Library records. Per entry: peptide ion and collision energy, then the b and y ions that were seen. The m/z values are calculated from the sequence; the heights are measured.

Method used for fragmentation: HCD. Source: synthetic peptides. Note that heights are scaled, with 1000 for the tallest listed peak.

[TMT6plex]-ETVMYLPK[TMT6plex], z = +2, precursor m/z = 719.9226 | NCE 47
> {359.213, 760} "b1"
> {376.276, 370} "y1"
> {460.260, 930} "b2"
> {473.328, 1000} "y2"
> {559.329, 830} "b3"
> {586.413, 60} "y3"
> {690.369, 600} "b4"
> {749.476, 10} "y4"
> {853.433, 130} "b5"
> {966.517, 10} "b6"

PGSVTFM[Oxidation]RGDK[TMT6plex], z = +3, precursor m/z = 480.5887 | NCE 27
> {155.081, 160} "b2"
> {242.114, 90} "b3"
> {341.182, 40} "b4"
> {376.276, 50} "y1"
> {426.234, 20} "y5++"
> {442.230, 30} "b5"
> {499.768, 100} "y6++"
> {532.745, 10} "b10++"
> {548.324, 30} "y3"
> {550.292, 430} "y7++"
> {599.826, 170} "y8++"
> {643.342, 500} "y9++"
> {671.853, 1000} "y10++"

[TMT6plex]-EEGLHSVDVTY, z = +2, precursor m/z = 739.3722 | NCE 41
> {182.081, 40} "y1"
> {283.129, 30} "y2"
> {359.213, 70} "b1"
> {398.214, 240} "b5++"
> {441.730, 200} "b6++"
> {488.255, 120} "b2"
> {545.277, 500} "b3"
> {548.777, 130} "b8++"
> {658.361, 1000} "b4"
> {795.420, 40} "b5"
> {882.452, 10} "b6"
> {1096.547, 10} "b8"

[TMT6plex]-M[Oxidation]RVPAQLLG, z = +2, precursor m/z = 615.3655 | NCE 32
> {189.123, 280} "y2"
> {302.207, 40} "y3"
> {377.206, 30} "b1"
> {400.736, 40} "b5++"
> {464.765, 600} "b6++"
> {521.307, 1000} "b7++"
> {533.307, 70} "b2"
> {577.849, 900} "b8++"
> {598.356, 100} "y6"
> {632.375, 70} "b3"
> {697.424, 60} "y7"
> {800.465, 50} "b5"
> {853.525, 170} "y8"
> {928.524, 200} "b6"
> {1041.608, 190} "b7"

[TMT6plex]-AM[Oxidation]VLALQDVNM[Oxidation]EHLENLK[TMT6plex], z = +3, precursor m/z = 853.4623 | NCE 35
> {301.207, 150} "b1"
> {366.726, 30} "y4++"
> {376.276, 500} "y1"
> {423.268, 30} "y5++"
> {448.243, 110} "b2"
> {489.360, 270} "y2"
> {491.798, 260} "y6++"
> {547.311, 210} "b3"
> {556.319, 30} "y7++"
> {603.403, 490} "y3"
> {629.837, 40} "y8++"
> {660.395, 310} "b4"
> {686.858, 40} "y9++"
> {731.432, 560} "b5"
> {732.445, 1000} "y4"
> {736.392, 40} "y10++"
> {844.516, 320} "b6"
> {845.529, 830} "y5"
> {857.429, 40} "b13++"
> {857.935, 40} "y12++"
> {914.477, 60} "y13++"
> {972.575, 100} "b7"
> {982.588, 350} "y6"
> {1087.602, 280} "b8"
> {1111.631, 130} "y7"
> {1186.670, 80} "b9"
> {1300.713, 60} "b10"
> {1372.709, 40} "y9"
> {1576.791, 40} "b12"

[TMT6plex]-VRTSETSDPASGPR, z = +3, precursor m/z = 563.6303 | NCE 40
> {175.119, 70} "y1"
> {243.174, 40} "b2++"
> {272.172, 20} "y2"
> {292.661, 70} "y6++"
> {293.697, 10} "b3++"
> {329.193, 40} "y3"
> {329.239, 20} "b1"
> {337.213, 10} "b4++"
> {401.735, 70} "b5++"
> {416.225, 100} "y4"
> {452.258, 30} "b6++"
> {487.262, 110} "y5"
> {495.775, 40} "b7++"
> {553.288, 770} "b8++"
> {584.315, 1000} "y6"
> {601.814, 60} "b9++"
> {637.333, 60} "b10++"
> {680.849, 20} "b11++"
> {699.342, 30} "y7"
> {709.360, 10} "b12++"
> {786.374, 50} "y8"
> {802.462, 20} "b5"
> {887.422, 50} "y9"
> {990.542, 10} "b7"
> {1103.496, 20} "y11"
> {1105.569, 90} "b8"
> {1204.544, 20} "y12"

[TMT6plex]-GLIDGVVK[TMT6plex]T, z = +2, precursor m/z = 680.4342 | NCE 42
> {287.192, 400} "b1"
> {400.276, 660} "b2"
> {477.323, 330} "y2"
> {513.360, 280} "b3"
> {576.392, 280} "y3"
> {620.905, 130} "b8++"
> {628.387, 1000} "b4"
> {675.460, 40} "y4"
> {685.408, 600} "b5"
> {732.482, 520} "y5"
> {784.477, 640} "b6"
> {847.509, 210} "y6"
> {883.545, 330} "b7"
> {960.593, 110} "y7"
> {1073.677, 40} "y8"

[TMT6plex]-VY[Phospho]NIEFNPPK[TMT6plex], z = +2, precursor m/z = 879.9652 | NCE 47
> {329.239, 770} "b1"
> {376.276, 1000} "y1"
> {473.328, 850} "y2"
> {570.381, 530} "y3"
> {572.268, 310} "b2"
> {684.424, 30} "y4"
> {686.311, 730} "b3"
> {799.395, 210} "b4"
> {831.493, 10} "y5"
> {928.438, 200} "b5"
> {1075.506, 20} "b6"
> {1189.549, 20} "b7"

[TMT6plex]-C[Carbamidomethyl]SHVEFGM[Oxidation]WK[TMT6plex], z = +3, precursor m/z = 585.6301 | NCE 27
> {307.650, 400} "b3++"
> {355.199, 90} "y3++"
> {357.184, 300} "b4++"
> {376.276, 340} "y1"
> {383.710, 40} "y4++"
> {390.201, 10} "b1"
> {421.705, 1000} "b5++"
> {457.244, 110} "y5++"
> {477.233, 20} "b2"
> {495.239, 340} "b6++"
> {521.765, 30} "y6++"
> {523.750, 450} "b7++"
> {562.355, 480} "y2"
> {571.299, 50} "y7++"
> {597.268, 420} "b8++"
> {614.292, 300} "b3"
> {690.307, 50} "b9++"
> {709.390, 100} "y3"
> {713.360, 110} "b4"
> {766.412, 250} "y4"
> {842.403, 130} "b5"
> {913.480, 180} "y5"
> {989.471, 30} "b6"
> {1042.523, 100} "y6"
> {1046.493, 30} "b7"